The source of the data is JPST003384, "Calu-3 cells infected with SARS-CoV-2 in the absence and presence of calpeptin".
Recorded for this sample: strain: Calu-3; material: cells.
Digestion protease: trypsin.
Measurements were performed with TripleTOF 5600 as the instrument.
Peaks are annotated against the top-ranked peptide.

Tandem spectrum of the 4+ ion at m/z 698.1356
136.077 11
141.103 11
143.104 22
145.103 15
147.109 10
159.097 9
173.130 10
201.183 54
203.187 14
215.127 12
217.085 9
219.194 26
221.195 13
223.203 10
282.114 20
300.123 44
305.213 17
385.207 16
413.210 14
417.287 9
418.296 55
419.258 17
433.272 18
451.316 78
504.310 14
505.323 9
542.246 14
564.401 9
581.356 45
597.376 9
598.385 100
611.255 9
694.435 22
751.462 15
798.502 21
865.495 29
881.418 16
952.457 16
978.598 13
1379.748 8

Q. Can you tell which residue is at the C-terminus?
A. K = lysine.

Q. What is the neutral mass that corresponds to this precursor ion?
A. 2788.513 Da, obtained as 4 × (m/z − 1.00728).

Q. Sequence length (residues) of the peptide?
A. It contains 20 residues.

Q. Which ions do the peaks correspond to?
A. {"451.316": "y1 +K(itraq8)", "598.385": "y2 +F", "798.502": "y4 +SI", "418.296": "b1 +(itraq8)-L", "581.356": "b2 +Y", "694.435": "b3 +I", "751.462": "b4 +G", "865.495": "b5 +N", "978.598": "b6 +L", "1379.748": "b10", "542.246": "PSDLE internal", "136.077": "imm(Y)", "305.213": "whole tag"}

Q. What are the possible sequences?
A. (itraq8)-LYIGNLSENAAPSDLESIFK(itraq8) (secure)

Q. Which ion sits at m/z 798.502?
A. The annotation at m/z 798.502 is y4, which stands for the last 4 residues (SIFK), charge 1+.

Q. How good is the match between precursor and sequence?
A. Taking 698.1350 as the calculated m/z, the error equals +0.9 ppm.